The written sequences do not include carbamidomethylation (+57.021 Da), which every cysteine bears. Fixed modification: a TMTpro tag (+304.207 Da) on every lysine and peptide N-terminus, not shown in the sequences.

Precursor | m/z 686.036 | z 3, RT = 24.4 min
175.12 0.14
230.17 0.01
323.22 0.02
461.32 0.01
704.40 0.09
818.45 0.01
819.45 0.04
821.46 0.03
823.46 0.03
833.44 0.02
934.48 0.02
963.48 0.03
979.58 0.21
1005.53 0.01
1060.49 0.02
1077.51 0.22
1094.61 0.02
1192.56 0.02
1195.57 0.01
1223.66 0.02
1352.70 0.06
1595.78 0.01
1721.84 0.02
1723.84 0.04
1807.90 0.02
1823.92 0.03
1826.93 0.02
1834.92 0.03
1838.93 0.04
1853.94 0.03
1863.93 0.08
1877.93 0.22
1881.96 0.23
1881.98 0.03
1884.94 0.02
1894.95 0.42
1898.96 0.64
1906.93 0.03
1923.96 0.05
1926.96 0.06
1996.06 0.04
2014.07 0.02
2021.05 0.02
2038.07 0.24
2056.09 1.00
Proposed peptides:
  RQDEEDGSLKDR (confidence 99%)
PTMs: only the fixed ones
Monoisotopic mass: 2055.0842 Da
Share of listed intensity explained: 42%
Observed mass: 2055.086 Da
Order not fixed by the main ion series: Q2-D3, G7-D11
Peak assignments:
175.12 0.14 (y1+)
230.17 0.01 (unassigned)
323.22 0.02 (unassigned)
461.32 0.01 (b1+)
704.40 0.09 (b3+)
818.45 0.01 (unassigned)
819.45 0.04 (unassigned)
821.46 0.03 (unassigned)
823.46 0.03 (unassigned)
833.44 0.02 (b4+)
934.48 0.02 (unassigned)
963.48 0.03 (unassigned)
979.58 0.21 (y6+)
1005.53 0.01 (unassigned)
1060.49 0.02 (b6-NH3+)
1077.51 0.22 (b6+)
1094.61 0.02 (y7+)
1192.56 0.02 (unassigned)
1195.57 0.01 (unassigned)
1223.66 0.02 (y8+)
1352.70 0.06 (y9+)
1595.78 0.01 (y11+)
1721.84 0.02 (unassigned)
1723.84 0.04 (unassigned)
1807.90 0.02 (unassigned)
1823.92 0.03 (unassigned)
1826.93 0.02 (unassigned)
1834.92 0.03 (unassigned)
1838.93 0.04 (unassigned)
1853.94 0.03 (unassigned)
1863.93 0.08 (unassigned)
1877.93 0.22 (unassigned)
1881.96 0.23 (unassigned)
1881.98 0.03 (b11+)
1884.94 0.02 (unassigned)
1894.95 0.42 (unassigned)
1898.96 0.64 (unassigned)
1906.93 0.03 (unassigned)
1923.96 0.05 (unassigned)
1926.96 0.06 (unassigned)
1996.06 0.04 (unassigned)
2014.07 0.02 (unassigned)
2021.05 0.02 (unassigned)
2038.07 0.24 (unassigned)
2056.09 1.00 (prec+)

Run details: Sample: Rattus norvegicus. Recorded for this sample: material: hippocampus; time: aged (70 weeks old at start); tmt mix: ethanol gavage and water gavage rats; fraction: 13. For digestion, trypsin was used. Tandem mass spectra were obtained on Q Exactive HF.